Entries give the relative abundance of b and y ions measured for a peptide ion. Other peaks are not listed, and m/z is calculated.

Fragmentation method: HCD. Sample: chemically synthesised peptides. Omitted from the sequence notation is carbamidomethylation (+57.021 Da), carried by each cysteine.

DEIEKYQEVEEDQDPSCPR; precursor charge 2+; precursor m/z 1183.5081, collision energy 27
picco 616.287: 100 [y5]
picco 1750.729: 31 [b14]
picco 1751.718: 31 [y14]
picco 859.373: 24 [y7]
picco 940.410: 23 [y15²⁺]
picco 1125.995: 21 [y18²⁺]
picco 1232.485: 21 [y10]
picco 1004.931: 20 [y16²⁺]
picco 1588.654: 20 [y13]
picco 1331.553: 19 [y11]
picco 778.362: 17 [b6]
picco 1460.596: 16 [y12]
picco 1103.442: 15 [y9]
picco 1507.643: 15 [b12]
picco 245.077: 13 [b2]
picco 487.203: 13 [b4]
picco 974.400: 13 [y8]
picco 272.172: 12 [y2]
picco 1263.574: 8 [b10]
picco 906.420: 7 [b7]
picco 1061.473: 7 [y17²⁺]
picco 1134.531: 7 [b9]
picco 1035.463: 6 [b8]
picco 358.161: 5 [b3]
picco 731.314: 4 [y6]

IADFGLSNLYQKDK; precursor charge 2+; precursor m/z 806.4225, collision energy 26
picco 656.848: 100 [y11²⁺]
picco 714.362: 100 [y12²⁺]
picco 749.880: 71 [y13²⁺]
picco 995.516: 71 [y8]
picco 300.155: 57 [b3]
picco 1165.621: 57 [y10]
picco 390.235: 29 [y3]
picco 504.245: 29 [b5]
picco 681.357: 29 [y5]
picco 908.484: 29 [y7]
picco 1108.600: 29 [y9]
picco 185.128: 14 [b2]
picco 262.140: 14 [y2]
picco 518.293: 14 [y4]
picco 1312.690: 14 [y11]

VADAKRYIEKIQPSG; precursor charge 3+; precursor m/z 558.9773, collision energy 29
picco 752.910: 100 [y13²⁺]
picco 788.428: 83 [y14²⁺]
picco 260.124: 74 [y3]
picco 708.404: 40 [b12²⁺]
picco 171.113: 31 [b2]
picco 695.396: 29 [y12²⁺]
picco 286.140: 11 [b3]
picco 659.878: 11 [y11²⁺]
picco 163.071: 9 [y2]
picco 644.375: 9 [b11²⁺]
picco 388.183: 6 [y4]
picco 587.833: 6 [b10²⁺]
picco 595.830: 3 [y10²⁺]
picco 629.362: 3 [y6]
picco 758.404: 3 [y7]

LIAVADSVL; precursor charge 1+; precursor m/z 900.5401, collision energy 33
picco 298.213: 100 [b3]
picco 227.175: 47 [b2]
picco 397.281: 28 [b4]
picco 670.377: 13 [b7]
picco 468.318: 8 [b5]
picco 583.345: 8 [b6]
picco 231.170: 2 [y2]
picco 769.445: 2 [b8]

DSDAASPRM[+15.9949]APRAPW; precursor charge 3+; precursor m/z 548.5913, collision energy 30
picco 721.354: 100 [y13²⁺]
picco 628.322: 81 [y11²⁺]
picco 663.840: 74 [y12²⁺]
picco 549.287: 54 [y9²⁺]
picco 592.803: 48 [y10²⁺]
picco 203.066: 34 [b2]
picco 318.093: 24 [b3]
picco 626.341: 11 [y5]
picco 764.870: 10 [y14²⁺]
picco 389.130: 8 [b4]
picco 205.097: 4 [y1]
picco 302.150: 4 [y2]

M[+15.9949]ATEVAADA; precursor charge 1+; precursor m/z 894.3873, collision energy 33
picco 219.080: 100 [b2]
picco 449.170: 83 [b4]
picco 320.127: 38 [b3]
picco 548.238: 36 [b5]
picco 619.276: 17 [b6]
picco 205.082: 9 [y2]
picco 690.313: 8 [b7]
picco 805.340: 7 [b8]
picco 276.119: 6 [y3]
picco 446.225: 6 [y5]
picco 347.156: 5 [y4]